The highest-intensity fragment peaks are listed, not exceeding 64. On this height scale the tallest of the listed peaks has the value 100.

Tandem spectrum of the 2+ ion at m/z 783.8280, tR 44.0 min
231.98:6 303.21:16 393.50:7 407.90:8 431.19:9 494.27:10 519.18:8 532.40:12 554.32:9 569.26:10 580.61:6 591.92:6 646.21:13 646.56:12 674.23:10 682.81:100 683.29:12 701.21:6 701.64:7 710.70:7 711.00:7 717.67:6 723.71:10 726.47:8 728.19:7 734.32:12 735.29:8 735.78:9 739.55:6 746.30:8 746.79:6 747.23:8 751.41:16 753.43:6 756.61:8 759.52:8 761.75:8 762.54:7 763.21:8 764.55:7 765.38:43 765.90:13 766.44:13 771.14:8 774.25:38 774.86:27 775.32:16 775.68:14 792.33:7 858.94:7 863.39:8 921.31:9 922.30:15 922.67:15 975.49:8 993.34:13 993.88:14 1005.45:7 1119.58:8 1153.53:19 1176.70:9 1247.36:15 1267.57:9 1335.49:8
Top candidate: DSPNC(+57.02)AFENTQAGR (almost certain)
Modified residues: carbamidomethylation on C5 | Elemental formula: C62H95N21O25S | Monoisotopic mass: 1565.6529 Da | Error: -7.3 ppm | Cleavages seen: 12 of 13 | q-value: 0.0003 | Protein: rhomboid protease (AB1Y20_008445, A0AB34IRA5) | Position in protein: 392-405
Identified fragments:
231.98 6 y2
303.21 16 y3
393.50 7 unknown
407.90 8 unknown
431.19 9 y4
494.27 10 unknown
519.18 8 unknown
532.40 12 y5
554.32 9 unknown
569.26 10 unknown
580.61 6 unknown
591.92 6 unknown
646.21 13 y6
646.56 12 unknown
674.23 10 unknown
682.81 100 y12(2+)
683.29 12 unknown
701.21 6 unknown
701.64 7 unknown
710.70 7 unknown
711.00 7 unknown
717.67 6 unknown
723.71 10 unknown
726.47 8 y13(2+)
728.19 7 unknown
734.32 12 unknown
735.29 8 unknown
735.78 9 unknown
739.55 6 unknown
746.30 8 unknown
746.79 6 unknown
747.23 8 unknown
751.41 16 unknown
753.43 6 unknown
756.61 8 unknown
759.52 8 unknown
761.75 8 unknown
762.54 7 unknown
763.21 8 unknown
764.55 7 unknown
765.38 43 unknown
765.90 13 unknown
766.44 13 unknown
771.14 8 unknown
774.25 38 unknown
774.86 27 parent-H2O(2+)
775.32 16 unknown
775.68 14 unknown
792.33 7 b7
858.94 7 unknown
863.39 8 unknown
921.31 9 b8
922.30 15 y8
922.67 15 unknown
975.49 8 y9-H2O
993.34 13 y9
993.88 14 unknown
1005.45 7 unknown
1119.58 8 unknown
1153.53 19 y10
1176.70 9 unknown
1247.36 15 b11-NH3
1267.57 9 y11
1335.49 8 b12

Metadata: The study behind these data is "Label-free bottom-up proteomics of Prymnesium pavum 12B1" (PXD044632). This sample is of Prymnesium parvum origin. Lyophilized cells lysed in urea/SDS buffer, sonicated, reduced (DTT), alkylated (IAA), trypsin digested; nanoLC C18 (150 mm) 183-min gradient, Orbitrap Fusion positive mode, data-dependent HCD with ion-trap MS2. For digestion, trypsin was used. Data were collected with CID fragmentation on Orbitrap Fusion. Low-resolution MS/MS; allow 0.5 m/z on fragment masses.